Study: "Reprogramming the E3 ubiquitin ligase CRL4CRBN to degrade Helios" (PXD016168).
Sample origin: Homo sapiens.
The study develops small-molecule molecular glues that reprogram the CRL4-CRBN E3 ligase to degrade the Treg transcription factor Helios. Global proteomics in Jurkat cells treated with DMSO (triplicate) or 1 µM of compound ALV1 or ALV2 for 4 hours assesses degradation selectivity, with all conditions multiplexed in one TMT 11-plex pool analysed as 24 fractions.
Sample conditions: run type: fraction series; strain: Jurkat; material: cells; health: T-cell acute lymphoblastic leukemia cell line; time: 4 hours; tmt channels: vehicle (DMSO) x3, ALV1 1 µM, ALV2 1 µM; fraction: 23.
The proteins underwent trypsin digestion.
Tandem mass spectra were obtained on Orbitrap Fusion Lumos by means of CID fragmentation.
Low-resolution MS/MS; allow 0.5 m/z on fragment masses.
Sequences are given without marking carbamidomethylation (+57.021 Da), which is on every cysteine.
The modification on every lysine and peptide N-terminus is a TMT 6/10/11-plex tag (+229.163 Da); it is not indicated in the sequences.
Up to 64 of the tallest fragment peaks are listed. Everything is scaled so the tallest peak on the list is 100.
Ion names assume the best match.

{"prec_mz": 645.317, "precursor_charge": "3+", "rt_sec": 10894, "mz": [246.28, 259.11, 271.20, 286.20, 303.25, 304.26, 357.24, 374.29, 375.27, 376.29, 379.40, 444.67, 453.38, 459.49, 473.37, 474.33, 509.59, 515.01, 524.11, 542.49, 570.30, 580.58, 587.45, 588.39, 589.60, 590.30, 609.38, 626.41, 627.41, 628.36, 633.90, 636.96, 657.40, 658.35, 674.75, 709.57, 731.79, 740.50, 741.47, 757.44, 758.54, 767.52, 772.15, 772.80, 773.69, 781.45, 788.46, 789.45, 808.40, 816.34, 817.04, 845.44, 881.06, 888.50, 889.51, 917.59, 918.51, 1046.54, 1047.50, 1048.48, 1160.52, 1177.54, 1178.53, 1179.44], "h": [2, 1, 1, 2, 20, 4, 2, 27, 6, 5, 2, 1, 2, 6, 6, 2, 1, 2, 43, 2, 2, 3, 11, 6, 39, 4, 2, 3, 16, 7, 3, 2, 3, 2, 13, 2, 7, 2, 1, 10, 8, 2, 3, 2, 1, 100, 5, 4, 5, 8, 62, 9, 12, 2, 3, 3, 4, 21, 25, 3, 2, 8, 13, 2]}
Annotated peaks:
ion	m/z
b6++	524.11
b7++	589.60
y4+	374.29
b6+	1046.54
y3+	303.25
y7-NH3+	627.41
b9++	674.75
y6+	587.45
y8+	757.44
b7+	1177.54
y7-NH3+ M+1	628.36
y4+ M+1	375.27
y6+ M+1	588.39
y5+	473.37
b4+	788.46
b3+	657.40
b5+	917.59
a5+	889.51
b8-H2O++	636.96
y4-NH3+	357.24
y5+ M+1	474.33
y9+	888.50
b3+ M+1	658.35
ID: YTYMEEMLGNVAGAR, secure, 99%
Modifications: only the fixed ones | Molecular formula: C81[13C]4H133N20[15N]O26S2 | Calculated monoisotopic mass: 1932.9277 Da | Share of listed intensity explained: 44% | Backbone bonds with an ion: 9 of 14 | Protein match: Crooked neck-like protein 1 (CRNKL1, Q9BZJ0) | Protein positions: 316-330 | Taxon: Homo sapiens | Stretches of unproven order: Y1-Y3, L8-G9, G13-R15